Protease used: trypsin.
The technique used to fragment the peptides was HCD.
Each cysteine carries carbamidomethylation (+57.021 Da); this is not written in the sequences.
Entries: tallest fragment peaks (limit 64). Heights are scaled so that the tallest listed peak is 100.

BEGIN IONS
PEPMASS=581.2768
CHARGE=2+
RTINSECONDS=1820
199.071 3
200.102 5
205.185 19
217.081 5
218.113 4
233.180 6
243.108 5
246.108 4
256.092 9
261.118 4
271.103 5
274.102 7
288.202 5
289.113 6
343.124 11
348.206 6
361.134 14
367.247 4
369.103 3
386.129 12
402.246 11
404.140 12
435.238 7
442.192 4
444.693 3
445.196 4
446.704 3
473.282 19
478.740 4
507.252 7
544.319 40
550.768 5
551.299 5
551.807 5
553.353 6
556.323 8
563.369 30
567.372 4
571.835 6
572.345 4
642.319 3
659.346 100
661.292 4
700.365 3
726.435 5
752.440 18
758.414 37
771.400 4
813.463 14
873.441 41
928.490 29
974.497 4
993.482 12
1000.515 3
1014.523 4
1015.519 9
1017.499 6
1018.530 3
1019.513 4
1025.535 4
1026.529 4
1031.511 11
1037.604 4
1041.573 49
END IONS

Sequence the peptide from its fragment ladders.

The precursor's neutral mass is 1160.539 Da, given m/z 581.2768 and charge 2+.

y ions in order from the C-terminus, measured from water plus a proton (19.018):
y2 288.202: +269.184 = a gap that could be L/I + R
y3 402.246: +114.044 = N
y4 473.282: +71.036 = A
y5 544.319: +71.037 = A
y6 659.346: +115.027 = D
y7 758.414: +99.068 = V
y8 873.441: +115.027 = D
y9 974.497: +101.056 = T
y10 1031.511: +57.014 = G
Subtract the last y ion from the whole peptide (MH+): 130.04 = S with the terminal +43.01

Starting from a proton (1.007), the b series reads from the N-terminus:
b? 289.113: +288.106 = a gap that could be C(+57.02) + K, or C(+57.02) + Q
b? 404.140: +115.027 = D

That gives [+43.0058]-SGTDVDAAN<269.184>; these steps do not settle the rest.

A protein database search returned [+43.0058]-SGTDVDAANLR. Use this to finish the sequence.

The gap of 269.184 is LR, calculated 269.185.
Whole peptide: calculated 1160.542 Da, measured 1160.539.

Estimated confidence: 0.99
Matched peaks: {"199.071": "internal-TD-H2O", "217.081": "internal-TD", "256.092": "internal-GTD-H2O", "261.118": "a3", "271.103": "b3-H2O", "274.102": "internal-GTD", "288.202": "y2", "289.113": "b3", "386.129": "b4-H2O", "402.246": "y3", "404.140": "b4", "473.282": "y4", "478.740": "y9-H2O^2", "507.252": "y10-H2O^2", "544.319": "y5", "642.319": "y6-NH3", "659.346": "y6", "758.414": "y7", "873.441": "y8", "974.497": "y9", "1031.511": "y10"}